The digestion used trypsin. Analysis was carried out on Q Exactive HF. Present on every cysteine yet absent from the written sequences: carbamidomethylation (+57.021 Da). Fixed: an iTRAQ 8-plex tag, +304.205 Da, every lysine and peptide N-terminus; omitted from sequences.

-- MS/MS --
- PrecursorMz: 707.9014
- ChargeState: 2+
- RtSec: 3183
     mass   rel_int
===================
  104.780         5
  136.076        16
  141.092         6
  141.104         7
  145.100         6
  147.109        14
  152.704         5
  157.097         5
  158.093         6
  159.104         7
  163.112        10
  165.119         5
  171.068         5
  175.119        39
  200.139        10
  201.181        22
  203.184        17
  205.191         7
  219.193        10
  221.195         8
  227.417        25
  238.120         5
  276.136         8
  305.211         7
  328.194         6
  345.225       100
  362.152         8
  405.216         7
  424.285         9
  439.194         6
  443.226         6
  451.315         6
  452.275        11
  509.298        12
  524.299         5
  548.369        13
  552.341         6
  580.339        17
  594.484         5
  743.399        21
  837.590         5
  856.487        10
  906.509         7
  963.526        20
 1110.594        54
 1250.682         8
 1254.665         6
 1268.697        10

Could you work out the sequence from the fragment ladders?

Precursor record: m/z 707.9014 | charge 2+ | neutral mass 1413.788 Da.

y ladder from the C-terminus, baseline water + proton = 19.018:
y1 175.119: +156.101 = R
y3 345.225: +170.106 = a gap that may be A + V, or G + L/I (this step gives no order)
y? 906.509: +561.284 = an unassigned stretch
y? 963.526: +57.017 = G
What is left from the last y ion to MH+: 451.27 = F with the terminal +304.21

Reading from the N-terminal end, the b series starts at a proton (1.007):
b1 452.275: +451.268 = F with the terminal +304.21
b2 509.298: +57.023 = G
b3 580.339: +71.041 = A
b4 743.399: +163.060 = Y
b5 856.487: +113.088 = L/I

Given the precursor mass, the b ion at 856.487 and the y ion at 345.225 break bonds that are 214.09 apart: a gap that may be D + V (this step gives no order)

Sequence with mass gaps: FGAYL[gap 214.09][gap 170.106]R. L is written for L/I.

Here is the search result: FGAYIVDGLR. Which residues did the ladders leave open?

214.09 Da is VD, whose residues add up to 214.095.
170.106 Da is GL, whose residues add up to 170.106.
Peptide mass: 1413.792 Da (calculated).

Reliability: 0.99
Fragment ions: 136.076 (immonium Y) | 158.093 (y1-NH3) | 175.119 (y1) | 305.211 (tag ion) | 328.194 (y3-NH3) | 345.225 (y3) | 405.216 (int. GAYI) | 424.285 (a1) | 443.226 (y4-NH3) | 452.275 (b1) | 509.298 (b2) | 552.341 (a3) | 580.339 (b3) | 743.399 (b4) | 856.487 (b5) | 906.509 (y8) | 963.526 (y9)